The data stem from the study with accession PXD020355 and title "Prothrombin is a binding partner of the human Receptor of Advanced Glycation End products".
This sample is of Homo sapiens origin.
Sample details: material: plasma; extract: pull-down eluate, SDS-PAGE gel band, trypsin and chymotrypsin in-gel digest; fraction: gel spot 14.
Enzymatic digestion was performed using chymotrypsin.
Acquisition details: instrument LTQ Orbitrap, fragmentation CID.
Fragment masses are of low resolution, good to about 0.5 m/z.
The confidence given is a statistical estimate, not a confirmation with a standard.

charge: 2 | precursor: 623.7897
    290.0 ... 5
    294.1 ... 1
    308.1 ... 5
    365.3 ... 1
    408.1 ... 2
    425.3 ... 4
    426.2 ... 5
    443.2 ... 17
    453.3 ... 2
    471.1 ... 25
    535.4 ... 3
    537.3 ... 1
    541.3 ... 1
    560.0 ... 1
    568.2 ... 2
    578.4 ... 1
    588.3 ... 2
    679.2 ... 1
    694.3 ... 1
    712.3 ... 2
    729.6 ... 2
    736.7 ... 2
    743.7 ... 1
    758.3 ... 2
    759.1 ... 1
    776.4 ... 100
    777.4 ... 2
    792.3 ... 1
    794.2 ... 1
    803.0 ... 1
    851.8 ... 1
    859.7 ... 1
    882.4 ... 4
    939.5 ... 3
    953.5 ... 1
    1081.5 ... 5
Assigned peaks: y5 at 535.4 | y8 at 776.4 | y9 at 939.5 | b3 at 308.1 | b4 at 471.1 | b5 at 568.2 | b7 at 712.3 | b9 at 882.4 | b10 at 953.5 | b11 at 1081.5 | y8-H2O at 758.3 | b4-H2O at 453.3 | a4 at 443.2 | y8 13C at 777.4
Candidates, best first:
  GSYYPGSGIAQF (0.99)
Chemical formula: C58H79N13O18
Calculated mass: 1245.5666 Da
Cleavages seen: 7 of 11
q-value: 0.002
Precursor neutral mass: 1245.565 Da
Residues the ladder does not order: G1-Y3, G6-S7, G8-I9